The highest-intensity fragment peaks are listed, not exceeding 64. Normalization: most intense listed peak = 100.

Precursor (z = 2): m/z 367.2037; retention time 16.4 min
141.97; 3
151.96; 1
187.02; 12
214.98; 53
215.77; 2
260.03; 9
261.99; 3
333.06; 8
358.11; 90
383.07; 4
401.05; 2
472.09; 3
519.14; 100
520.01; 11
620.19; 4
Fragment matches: nothing assigned
Candidate: unassigned
Observed mass: 732.393 Da

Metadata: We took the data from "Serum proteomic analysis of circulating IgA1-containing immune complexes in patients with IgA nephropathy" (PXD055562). The sample under study is from Homo sapiens. Experimental condition: material: blood serum; extract: monomeric IgA1 fraction. The digestion used trypsin. The mass spectrometer used for acquisition was LTQ Orbitrap Velos. Expect fragment mass errors of up to 0.5 m/z.